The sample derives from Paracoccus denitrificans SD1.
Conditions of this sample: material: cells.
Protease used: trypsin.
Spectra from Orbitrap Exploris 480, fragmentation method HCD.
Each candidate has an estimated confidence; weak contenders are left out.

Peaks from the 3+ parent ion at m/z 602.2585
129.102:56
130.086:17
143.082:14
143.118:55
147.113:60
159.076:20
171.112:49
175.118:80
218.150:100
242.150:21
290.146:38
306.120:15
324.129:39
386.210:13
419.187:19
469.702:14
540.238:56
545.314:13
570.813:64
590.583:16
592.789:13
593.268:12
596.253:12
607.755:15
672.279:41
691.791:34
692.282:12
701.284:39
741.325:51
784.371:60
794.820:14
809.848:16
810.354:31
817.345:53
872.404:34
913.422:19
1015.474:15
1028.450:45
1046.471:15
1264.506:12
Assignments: 218.15 y2 | 147.11 y1 | 129.10 y1-H2O | 540.24 y13^3 | 741.33 y12^2 | 672.28 b11^2 | 324.13 b3 | 691.79 y11^2 | 159.08 a2 | 130.09 y1-NH3 | 809.85 y13^2 | 306.12 b3-H2O | 607.76 b10^2 | 469.70 b8^2 | 596.25 p-H2O^3
Suggested sequence: GEHVDRDEFEEEN[Deamidated]AK
Certainty: firm
PTMs: deamidation on N13
Calculated monoisotopic mass: 1803.7548 Da
Precursor mass error: -0.6 ppm
Bond coverage: 8 of 14
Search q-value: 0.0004
From protein: DNA-directed RNA polymerase subunit beta' (rpoC, A1B017)
Protein's organism: Paracoccus denitrificans